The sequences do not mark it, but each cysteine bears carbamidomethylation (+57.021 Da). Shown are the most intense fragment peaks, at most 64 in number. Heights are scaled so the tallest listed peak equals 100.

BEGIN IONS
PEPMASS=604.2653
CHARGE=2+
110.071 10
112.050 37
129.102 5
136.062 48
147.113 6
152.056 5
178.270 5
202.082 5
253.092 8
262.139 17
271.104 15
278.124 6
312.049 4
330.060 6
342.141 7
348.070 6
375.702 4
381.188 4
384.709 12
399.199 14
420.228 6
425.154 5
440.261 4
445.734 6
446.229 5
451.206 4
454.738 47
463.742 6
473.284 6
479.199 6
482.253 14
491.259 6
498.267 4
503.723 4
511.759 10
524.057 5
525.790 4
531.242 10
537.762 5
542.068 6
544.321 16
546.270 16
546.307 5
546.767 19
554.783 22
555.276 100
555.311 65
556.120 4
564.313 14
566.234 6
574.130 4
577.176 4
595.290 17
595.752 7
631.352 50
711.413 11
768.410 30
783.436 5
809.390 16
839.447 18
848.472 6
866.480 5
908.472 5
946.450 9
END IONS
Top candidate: SNS(+79.97)AHSALNAR
Assignment confidence: 0.98
PTMs: phosphorylation on S3 | Elemental formula: C44H75N18O20P | Calculated mass: 1206.5143 Da | Explained intensity: 44% | Bonds covered: 6 of 10 | Observed mass: 1206.516 Da
Fragment annotation: 110.07 (Imm-H), 202.08 (b(2)), 271.10 (b(3)-H3PO4), 342.14 (b(4)-H3PO4), 375.70 (y(7)-H2O²⁺), 384.71 (y(7)²⁺), 420.23 (y(8)²⁺), 454.74 (y(9)-H3PO4²⁺), 473.28 (y(4)), 479.20 (b(5)-H3PO4), 503.72 (y(9)²⁺), 511.76 (y(10)-H3PO4²⁺), 544.32 (y(5)), 555.28 (prec-H3PO4²⁺), 566.23 (b(6)-H3PO4), 577.18 (b(5)), 595.75 (prec-NH3²⁺), 631.35 (y(6)), 768.41 (y(7)), 839.45 (y(8)), 908.47 (y(9)-H3PO4)

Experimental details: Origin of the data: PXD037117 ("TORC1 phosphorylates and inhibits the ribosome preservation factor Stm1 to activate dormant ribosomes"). Species listed for the study: Saccharomyces cerevisiae and Homo sapiens. Recorded for this sample: extract: phosphopeptides (Fe(III)-IMAC enrichment). The mass spectrometer used for acquisition was Orbitrap Fusion Lumos.